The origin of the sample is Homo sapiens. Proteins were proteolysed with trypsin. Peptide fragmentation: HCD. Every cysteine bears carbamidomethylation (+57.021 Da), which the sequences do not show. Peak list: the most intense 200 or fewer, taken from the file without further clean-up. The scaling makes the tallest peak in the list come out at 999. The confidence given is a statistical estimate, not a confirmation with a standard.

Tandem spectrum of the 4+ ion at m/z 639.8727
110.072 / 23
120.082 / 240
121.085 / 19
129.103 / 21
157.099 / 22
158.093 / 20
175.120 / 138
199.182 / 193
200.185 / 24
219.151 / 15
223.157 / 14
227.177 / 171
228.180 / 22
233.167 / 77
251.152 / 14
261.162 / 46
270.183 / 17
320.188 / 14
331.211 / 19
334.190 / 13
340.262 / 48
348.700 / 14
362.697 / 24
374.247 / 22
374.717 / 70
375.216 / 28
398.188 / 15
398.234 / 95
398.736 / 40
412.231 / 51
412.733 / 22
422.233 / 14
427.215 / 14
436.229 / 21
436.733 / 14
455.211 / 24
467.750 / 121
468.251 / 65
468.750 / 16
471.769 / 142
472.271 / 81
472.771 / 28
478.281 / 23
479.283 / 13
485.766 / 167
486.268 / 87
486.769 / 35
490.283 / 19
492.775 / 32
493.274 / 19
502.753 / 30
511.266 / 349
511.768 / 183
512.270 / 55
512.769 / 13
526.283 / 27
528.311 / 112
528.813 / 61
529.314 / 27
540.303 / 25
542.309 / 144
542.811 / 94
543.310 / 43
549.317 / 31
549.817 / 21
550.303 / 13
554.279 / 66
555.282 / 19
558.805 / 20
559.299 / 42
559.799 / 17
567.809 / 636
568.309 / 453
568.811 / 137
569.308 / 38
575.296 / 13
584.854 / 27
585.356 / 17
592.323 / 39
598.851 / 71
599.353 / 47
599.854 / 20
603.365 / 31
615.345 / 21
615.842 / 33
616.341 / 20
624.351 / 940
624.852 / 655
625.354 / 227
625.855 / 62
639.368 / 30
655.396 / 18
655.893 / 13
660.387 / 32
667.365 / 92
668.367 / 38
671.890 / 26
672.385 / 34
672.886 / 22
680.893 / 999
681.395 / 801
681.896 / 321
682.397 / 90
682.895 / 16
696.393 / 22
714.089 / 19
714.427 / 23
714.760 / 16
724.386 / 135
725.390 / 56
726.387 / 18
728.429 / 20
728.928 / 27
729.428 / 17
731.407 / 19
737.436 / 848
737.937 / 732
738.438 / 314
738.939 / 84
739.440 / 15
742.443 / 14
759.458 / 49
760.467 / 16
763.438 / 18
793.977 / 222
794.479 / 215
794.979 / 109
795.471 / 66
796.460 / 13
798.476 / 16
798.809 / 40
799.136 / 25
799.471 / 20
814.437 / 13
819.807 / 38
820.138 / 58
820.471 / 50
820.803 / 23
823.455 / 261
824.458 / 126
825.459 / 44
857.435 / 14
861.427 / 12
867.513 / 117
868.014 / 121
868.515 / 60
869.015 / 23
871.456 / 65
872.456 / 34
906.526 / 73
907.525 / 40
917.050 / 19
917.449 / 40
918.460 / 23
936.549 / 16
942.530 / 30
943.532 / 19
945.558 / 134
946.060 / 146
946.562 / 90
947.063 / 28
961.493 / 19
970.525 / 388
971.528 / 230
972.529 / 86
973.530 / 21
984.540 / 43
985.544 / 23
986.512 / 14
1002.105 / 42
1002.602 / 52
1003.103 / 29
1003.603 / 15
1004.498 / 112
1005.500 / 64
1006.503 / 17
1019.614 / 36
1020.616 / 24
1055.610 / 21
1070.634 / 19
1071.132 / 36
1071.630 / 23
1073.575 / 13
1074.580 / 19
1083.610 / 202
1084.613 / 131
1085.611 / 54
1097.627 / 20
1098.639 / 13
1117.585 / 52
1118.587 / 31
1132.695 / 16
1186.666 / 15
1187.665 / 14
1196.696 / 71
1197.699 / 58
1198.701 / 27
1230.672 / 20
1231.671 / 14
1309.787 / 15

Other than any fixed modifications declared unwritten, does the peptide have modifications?
Yes, it carries oxidation on M4.

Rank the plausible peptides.
VGLM[Oxidation]HIGVFILLLLSGERNFGVR, probability 99%

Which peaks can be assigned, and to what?
110.072 immonium H, 120.082 immonium F, 121.085 immonium F isotope, 129.103 a2, 157.099 b2, 158.093 y1-NH3, 175.120 y1, 199.182 IL-CO internal, 200.185 IL-CO internal isotope, 223.157 HI-CO internal, 227.177 IL internal, 228.180 IL internal isotope, 233.167 FI-CO internal, 251.152 HI internal, 261.162 FI internal, 270.183 b3, 331.211 y3, 334.190 b6++, 340.262 ILL internal, 362.697 b7++, 374.247 FIL internal, 374.717 y6++, 375.216 y6++ isotope, 398.188 LM[Oxidation]H internal, 412.231 b8++, 412.733 b8++ isotope, 455.211 GLM[Oxidation]H internal, 467.750 y8++, 468.251 y8++ isotope, 468.750 y8++ 2nd isotope, 478.281 y4, 479.283 y4 isotope, 485.766 b9++, 486.268 b9++ isotope, 486.769 b9++ 2nd isotope, 490.283 b5-CH4SO, 502.753 y9-NH3++, 511.266 y9++, 511.768 y9++ isotope, 512.270 y9++ 2nd isotope, 512.769 y9++ 3rd isotope, 526.283 a5, 542.309 b10++, 542.811 b10++ isotope, 543.310 b10++ 2nd isotope, 554.279 b5, 555.282 b5 isotope, 558.805 y10-H2O++, 559.299 y10-NH3++, 559.799 y10-NH3++ isotope, 567.809 y10++, 568.309 y10++ isotope, 568.811 y10++ 2nd isotope, 569.308 y10++ 3rd isotope, 575.296 y5-NH3, 592.323 y5, 598.851 b11++, 599.353 b11++ isotope, 599.854 b11++ 2nd isotope, 603.365 b6-CH4SO, 615.345 y11-H2O++, 615.842 y11-NH3++, 616.341 y11-NH3++ isotope, 624.351 y11++, 624.852 y11++ isotope, 625.354 y11++ 2nd isotope, 625.855 y11++ 3rd isotope, 639.368 a6, 655.396 b12++, 655.893 b12++ isotope, 660.387 b7-CH4SO, 667.365 b6, 668.367 b6 isotope, 671.890 y12-H2O++, 672.385 y12-NH3++, 672.886 y12-NH3++ isotope, 680.893 y12++, 681.395 y12++ isotope, 681.896 y12++ 2nd isotope, 682.397 y12++ 3rd isotope, 696.393 a7, 714.089 y19+++, 714.427 y19+++ isotope, 714.760 y19+++ 2nd isotope, 724.386 b7, 725.390 b7 isotope, 726.387 b7 2nd isotope, 728.429 y13-H2O++, 728.928 y13-NH3++, 729.428 y13-NH3++ isotope, 731.407 y6-NH3, 737.436 y13++, 737.937 y13++ isotope, 738.438 y13++ 2nd isotope, 738.939 y13++ 3rd isotope, 759.458 b8-CH4SO, 760.467 b8-CH4SO isotope, 793.977 y14++, 794.479 y14++ isotope, 794.979 y14++ 2nd isotope, 819.807 y22+++, 820.138 y22+++ isotope, 820.471 y22+++ 2nd isotope, 820.803 y22+++ 3rd isotope, 823.455 b8, 824.458 b8 isotope, 825.459 b8 2nd isotope, 867.513 y15++, 868.014 y15++ isotope, 868.515 y15++ 2nd isotope, 869.015 y15++ 3rd isotope, 906.526 b9-CH4SO, 907.525 b9-CH4SO isotope, 917.050 y16++, 936.549 y17-H2O++, 942.530 a9, 943.532 a9 isotope, 945.558 y17++, 946.060 y17++ isotope, 946.562 y17++ 2nd isotope, 947.063 y17++ 3rd isotope, 970.525 b9, 971.528 b9 isotope, 972.529 b9 2nd isotope, 973.530 b9 3rd isotope, 1002.105 y18++, 1002.602 y18++ isotope, 1003.103 y18++ 2nd isotope, 1003.603 y18++ 3rd isotope, 1004.498 y9-NH3, 1005.500 y9-NH3 isotope, 1006.503 y9-NH3 2nd isotope, 1019.614 b10-CH4SO, 1020.616 b10-CH4SO isotope, 1055.610 a10, 1070.634 y19++, 1071.132 y19++ isotope, 1071.630 y19++ 2nd isotope, 1083.610 b10, 1084.613 b10 isotope, 1085.611 b10 2nd isotope, 1117.585 y10-NH3, 1118.587 y10-NH3 isotope, 1132.695 b11-CH4SO, 1196.696 b11, 1197.699 b11 isotope, 1198.701 b11 2nd isotope, 1230.672 y11-NH3, 1231.671 y11-NH3 isotope, 1309.787 b12

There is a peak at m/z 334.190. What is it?
The ion b6++ gives the peak at m/z 334.190; it corresponds to the first 6 residues (VGLMHI), charge 2+.

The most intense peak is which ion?
m/z 680.893: y12++, the last 12 residues (LLLSGERNFGVR), charge 2+.

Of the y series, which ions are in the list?
y1, y3, y4, y5, y6, y8, y9, y10, y11, y12, y13, y14, y15, y16, y17, y18, y19 and y22.

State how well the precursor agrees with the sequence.
The calculated m/z equals 639.8675; accordingly, the error equals +8.1 ppm.